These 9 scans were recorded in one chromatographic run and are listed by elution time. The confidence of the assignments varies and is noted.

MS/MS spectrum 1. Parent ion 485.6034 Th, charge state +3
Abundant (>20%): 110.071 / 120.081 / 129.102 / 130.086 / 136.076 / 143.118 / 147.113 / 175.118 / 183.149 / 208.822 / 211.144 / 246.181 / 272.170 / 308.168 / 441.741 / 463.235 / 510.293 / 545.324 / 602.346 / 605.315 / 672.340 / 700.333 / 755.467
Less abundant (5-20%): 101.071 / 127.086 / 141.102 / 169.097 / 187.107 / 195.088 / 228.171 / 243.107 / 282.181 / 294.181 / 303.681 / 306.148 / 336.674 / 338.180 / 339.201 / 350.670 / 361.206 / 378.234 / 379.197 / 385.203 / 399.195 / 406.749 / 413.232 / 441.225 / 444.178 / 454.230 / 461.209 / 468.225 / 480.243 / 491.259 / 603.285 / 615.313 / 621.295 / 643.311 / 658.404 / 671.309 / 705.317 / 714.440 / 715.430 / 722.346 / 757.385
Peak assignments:
mz,ion
147.113,y1 +K
246.181,y2 +V
361.206,y3 +D
545.324,y5 +AL
658.404,y6 +I
755.467,y7 +P
378.234,y7(2+)
444.178,b3 +RD(cam)D
700.333,b6 +KGA
350.670,b6(2+)
399.195,b7(2+) +P
491.259,b9(2+) +IA
605.315,b11(2+) +LD
129.102,y1-H2O
130.086,y1-NH3
228.171,y2-H2O
306.148,b5-H2O(2+)
672.340,a6
282.181,internal API
339.201,internal GAPI
510.293,internal PIALD
Candidates: {"RD(cam)DKGAPIALDVK": "35%", "RDD(cam)KGAPIALDVK": "30%", "(cam)-RDDKGAPIALDVK": "5%"}
Same sequence; the site is what is uncertain.

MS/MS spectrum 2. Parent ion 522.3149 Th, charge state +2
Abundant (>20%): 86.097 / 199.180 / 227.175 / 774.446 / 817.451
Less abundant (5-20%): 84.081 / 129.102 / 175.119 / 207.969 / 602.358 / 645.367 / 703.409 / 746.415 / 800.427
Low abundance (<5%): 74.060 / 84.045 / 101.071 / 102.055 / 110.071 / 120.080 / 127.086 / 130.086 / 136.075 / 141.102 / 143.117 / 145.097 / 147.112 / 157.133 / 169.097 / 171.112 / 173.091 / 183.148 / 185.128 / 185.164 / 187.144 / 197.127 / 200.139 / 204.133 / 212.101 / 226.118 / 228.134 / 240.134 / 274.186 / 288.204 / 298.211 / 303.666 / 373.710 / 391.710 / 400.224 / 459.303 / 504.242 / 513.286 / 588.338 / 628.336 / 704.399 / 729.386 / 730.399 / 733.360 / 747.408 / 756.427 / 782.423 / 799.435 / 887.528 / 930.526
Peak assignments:
mz,ion
175.119,y1 +R
459.303,y3 +LK(carb)
645.367,y5 +GE
746.415,y6 +T
373.710,y6(2+)
817.451,y7 +A
227.175,b2 +II
298.211,b3 +A
628.336,y5-NH3
729.386,y6-NH3
799.435,y7-H2O
800.427,y7-NH3
400.224,y7-H2O(2+)
199.180,a2
145.097,internal AT-CO
157.133,internal IA-CO
173.091,internal AT
185.128,internal IA
74.060,T immonium
84.045,E-H2O immonium
86.097,L/I immonium
102.055,E immonium
Candidates: {"IIATGELK(carb)R": "90%"}
Mods: carbamylation on K8; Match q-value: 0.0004

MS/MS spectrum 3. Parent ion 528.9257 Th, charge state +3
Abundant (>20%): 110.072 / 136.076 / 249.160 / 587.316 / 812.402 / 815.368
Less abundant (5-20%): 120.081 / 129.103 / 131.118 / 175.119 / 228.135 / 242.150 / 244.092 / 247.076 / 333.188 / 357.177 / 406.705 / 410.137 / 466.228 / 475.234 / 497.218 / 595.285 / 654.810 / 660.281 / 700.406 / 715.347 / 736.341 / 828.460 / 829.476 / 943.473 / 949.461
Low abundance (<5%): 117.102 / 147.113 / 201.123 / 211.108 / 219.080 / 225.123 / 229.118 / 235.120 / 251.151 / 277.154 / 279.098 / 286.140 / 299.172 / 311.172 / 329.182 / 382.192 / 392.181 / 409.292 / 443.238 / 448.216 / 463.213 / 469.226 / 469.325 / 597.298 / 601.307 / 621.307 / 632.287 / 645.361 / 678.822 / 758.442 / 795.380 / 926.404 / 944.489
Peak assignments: no ion series assigned
Candidates: unknown

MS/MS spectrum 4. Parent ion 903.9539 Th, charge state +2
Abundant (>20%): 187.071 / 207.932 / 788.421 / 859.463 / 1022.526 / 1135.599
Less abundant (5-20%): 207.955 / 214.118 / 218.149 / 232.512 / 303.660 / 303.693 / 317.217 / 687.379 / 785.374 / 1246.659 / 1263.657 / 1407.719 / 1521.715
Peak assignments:
mz,ion
218.149,y2 +AK
317.217,y3 +V
687.379,y6 +NQQ
788.421,y7 +T
859.463,y8 +A
1022.526,y9 +Y
1135.599,y10 +L
1263.657,y11 +Q
1407.719,y13 +GS
187.071,b2 +DA
785.374,b8
1246.659,y11-NH3
214.118,internal VN
Candidates: {"DAVNGSQLYATNQQVAK": "99%"}
Mods: none; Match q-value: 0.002

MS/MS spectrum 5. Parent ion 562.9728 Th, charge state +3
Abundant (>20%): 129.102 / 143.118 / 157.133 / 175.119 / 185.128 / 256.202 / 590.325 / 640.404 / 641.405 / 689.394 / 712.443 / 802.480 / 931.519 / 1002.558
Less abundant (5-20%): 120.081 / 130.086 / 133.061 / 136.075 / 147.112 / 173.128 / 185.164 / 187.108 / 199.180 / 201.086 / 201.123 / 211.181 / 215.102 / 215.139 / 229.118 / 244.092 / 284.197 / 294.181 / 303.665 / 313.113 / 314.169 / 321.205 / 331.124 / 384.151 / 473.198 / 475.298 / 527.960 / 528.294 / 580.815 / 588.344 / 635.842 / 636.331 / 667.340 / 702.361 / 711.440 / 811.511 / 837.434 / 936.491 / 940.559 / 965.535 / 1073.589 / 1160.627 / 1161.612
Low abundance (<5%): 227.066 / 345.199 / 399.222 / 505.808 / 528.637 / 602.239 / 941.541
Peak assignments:
mz,ion
175.119,y1 +R
475.298,y4 +TAK
590.325,y5 +D
689.394,y6 +V
345.199,y6(2+)
802.480,y7 +I
931.519,y8 +E
1002.558,y9 +A
1073.589,y10 +A
1160.627,y11 +S
580.815,y11(2+)
702.361,y13(2+) +DQ
284.197,b2 +(cam)-LI
399.222,b3 +D
528.294,y10-H2O(2+)
635.842,y12-H2O(2+)
636.331,y12-NH3(2+)
667.340,b6-H2O
143.118,a1
256.202,a2
187.108,internal VD-CO
201.086,internal AE
201.123,internal ID-CO
215.102,internal VD
229.118,internal ID
244.092,internal DQ
313.113,internal DQS-H2O
314.169,internal AEI
331.124,internal DQS
Candidates: {"(cam)-LIDQSAAEIVDTAKR": "65%"}

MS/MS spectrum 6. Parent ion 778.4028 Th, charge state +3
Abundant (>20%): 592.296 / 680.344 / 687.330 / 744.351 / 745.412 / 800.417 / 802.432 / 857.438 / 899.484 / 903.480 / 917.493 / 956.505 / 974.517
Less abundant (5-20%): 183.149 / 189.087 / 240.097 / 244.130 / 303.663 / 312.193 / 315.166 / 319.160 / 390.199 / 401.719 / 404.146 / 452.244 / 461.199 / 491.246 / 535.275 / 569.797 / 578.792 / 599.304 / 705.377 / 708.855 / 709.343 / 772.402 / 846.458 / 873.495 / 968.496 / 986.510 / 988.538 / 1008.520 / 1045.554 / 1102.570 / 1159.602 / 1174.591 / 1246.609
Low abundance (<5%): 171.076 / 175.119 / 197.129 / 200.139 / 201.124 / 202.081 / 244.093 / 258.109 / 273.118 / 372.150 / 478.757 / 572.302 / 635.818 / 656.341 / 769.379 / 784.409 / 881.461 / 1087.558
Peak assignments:
mz,ion
319.160,y2 +D(cam)K
390.199,y3 +A
491.246,y4 +T
592.296,y5 +T
705.377,y6 +L
802.432,y7 +P
401.719,y7(2+)
903.480,y8 +T
452.244,y8(2+)
974.517,y9 +A
1045.554,y10 +A
1159.602,y11 +N
200.139,b2 +KA
315.166,b3 +D
572.302,b6 +GSL
687.330,b7 +D
800.417,b8 +I
899.484,b9 +V
986.510,b10 +S
1087.558,b11 +T
1174.591,b12 +S
680.344,b14(2+) +NA
784.409,y7-H2O
956.505,y9-H2O
478.757,y9-H2O(2+)
708.855,y14-H2O(2+)
709.343,y14-NH3(2+)
968.496,b10-H2O
535.275,b11-H2O(2+)
578.792,b12-H2O(2+)
635.818,b13-H2O(2+)
772.402,precursor-H2O(3+)
171.076,internal ST-H2O
189.087,internal ST
201.124,internal SL
202.081,internal SN
244.093,internal AD(cam)
244.130,internal AAT
273.118,internal SNA
312.193,internal TPL
Candidates: {"KADGSLDIVSTSNAATPLTTAD(cam)K": "75%"}

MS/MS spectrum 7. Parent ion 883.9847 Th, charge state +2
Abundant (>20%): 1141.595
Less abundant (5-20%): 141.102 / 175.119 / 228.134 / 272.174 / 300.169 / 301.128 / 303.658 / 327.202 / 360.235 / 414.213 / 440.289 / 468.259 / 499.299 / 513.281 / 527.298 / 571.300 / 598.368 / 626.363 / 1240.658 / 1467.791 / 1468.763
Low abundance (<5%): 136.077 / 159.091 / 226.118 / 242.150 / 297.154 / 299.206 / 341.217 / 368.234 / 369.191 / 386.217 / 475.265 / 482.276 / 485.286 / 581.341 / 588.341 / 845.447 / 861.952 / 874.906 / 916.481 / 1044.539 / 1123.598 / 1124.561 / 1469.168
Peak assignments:
mz,ion
175.119,y1 +R
360.235,y3 +GK
588.341,y5 +VD(me)
845.447,y7 +QE
916.481,y8 +A
1044.539,y9 +Q
1141.595,y10 +P
571.300,y10(2+)
1240.658,y11 +V
1467.791,y14 +GGL
300.169,b2 +IW
414.213,b4 +GG
527.298,b5 +L
626.363,b6 +V
1123.598,y10-H2O
1124.561,y10-NH3
272.174,a2
386.217,a4
499.299,a5
598.368,a6
226.118,internal PQ
228.134,internal GGL
297.154,internal PQA
301.128,internal WGG
327.202,internal GGLV
159.091,W immonium
Candidates: {"IWGGLVPQAQEVD(me)GKR": "50%", "IWGGLVPQAQE(me)VDGKR": "30%"}
Same sequence; the site is what is uncertain.

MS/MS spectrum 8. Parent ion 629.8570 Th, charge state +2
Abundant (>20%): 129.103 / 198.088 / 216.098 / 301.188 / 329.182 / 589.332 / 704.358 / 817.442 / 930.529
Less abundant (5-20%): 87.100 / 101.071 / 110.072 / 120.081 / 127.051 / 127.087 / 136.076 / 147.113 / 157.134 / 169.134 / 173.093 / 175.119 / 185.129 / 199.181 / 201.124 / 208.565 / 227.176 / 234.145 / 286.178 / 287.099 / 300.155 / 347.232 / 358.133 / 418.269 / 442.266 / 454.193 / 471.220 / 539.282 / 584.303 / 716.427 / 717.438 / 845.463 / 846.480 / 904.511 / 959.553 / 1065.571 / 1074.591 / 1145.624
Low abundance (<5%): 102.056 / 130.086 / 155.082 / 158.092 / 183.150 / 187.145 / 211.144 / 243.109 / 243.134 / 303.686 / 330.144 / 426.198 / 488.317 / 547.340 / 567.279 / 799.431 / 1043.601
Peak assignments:
mz,ion
147.113,y1 +K
234.145,y2 +S
347.232,y3 +L
418.269,y4 +A
589.332,y6 +GN
704.358,y7 +D
817.442,y8 +I
930.529,y9 +L
1043.601,y10 +L
216.098,b2 +(carb)-TA
329.182,b3 +L
442.266,b4 +L
129.103,y1-H2O
130.086,y1-NH3
799.431,y8-H2O
198.088,b2-H2O
301.188,a3
157.134,internal AL-CO
185.129,internal AL
199.181,internal LL-CO
201.124,internal LS
227.176,internal LL
243.109,internal GNA
287.099,internal DGN
358.133,internal DGNA
Candidates: {"(carb)-TALLIDGNALSK": "90%"}
Mods: carbamylation on the N-terminus; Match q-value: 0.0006

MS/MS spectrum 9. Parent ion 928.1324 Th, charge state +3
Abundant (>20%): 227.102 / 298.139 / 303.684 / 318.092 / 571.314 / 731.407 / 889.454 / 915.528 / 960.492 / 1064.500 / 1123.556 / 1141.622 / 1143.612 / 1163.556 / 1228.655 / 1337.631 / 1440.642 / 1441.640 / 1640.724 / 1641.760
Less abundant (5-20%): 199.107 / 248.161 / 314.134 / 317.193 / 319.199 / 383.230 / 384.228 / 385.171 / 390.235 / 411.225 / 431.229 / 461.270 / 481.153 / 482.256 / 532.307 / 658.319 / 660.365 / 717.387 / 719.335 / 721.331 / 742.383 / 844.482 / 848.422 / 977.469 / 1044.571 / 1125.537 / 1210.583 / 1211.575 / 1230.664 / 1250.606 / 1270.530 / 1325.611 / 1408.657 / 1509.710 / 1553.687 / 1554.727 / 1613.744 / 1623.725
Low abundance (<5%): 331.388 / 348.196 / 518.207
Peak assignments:
mz,ion
248.161,y2 +TK
319.199,y3 +A
390.235,y4 +A
461.270,y5 +A
532.307,y6 +A
660.365,y7 +Q
731.407,y8 +A
844.482,y9 +I
915.528,y10 +A
1044.571,y11 +E
1141.622,y12 +P
571.314,y12(2+)
1228.655,y13 +S
742.383,b8
889.454,b9 +F
960.492,b10 +A
1123.556,b11 +Y
1210.583,b12 +S
1325.611,b13 +D
1440.642,b14 +D
1125.537,b22(2+)
1623.725,b16-NH3
199.107,internal PE-CO
227.102,internal PE
298.139,internal PEA
314.134,internal SPE
318.092,internal SDD
385.171,internal SPEA
411.225,internal PEAI
481.153,internal YSDD
1441.640,b14 M+1
Candidates: {"AVAGDRTAFAYSDDLSPEAIAQAAAATK isolated at M+1": "99%"}
Mods: none; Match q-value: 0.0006

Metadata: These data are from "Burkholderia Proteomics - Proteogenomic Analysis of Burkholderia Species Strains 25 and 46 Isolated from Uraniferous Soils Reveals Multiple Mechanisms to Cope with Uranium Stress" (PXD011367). This one is from Burkholderia sp. H5.7(2011). Sample conditions: strain: SRS-46; genome: SAMN08567954; material: cells; treatment: uranyl nitrate; dose: 1000 µM uranium; time: 1 day; medium: 4 M medium with 0.04% yeast extract. Proteolysis: trypsin. These spectra were measured on Q Exactive.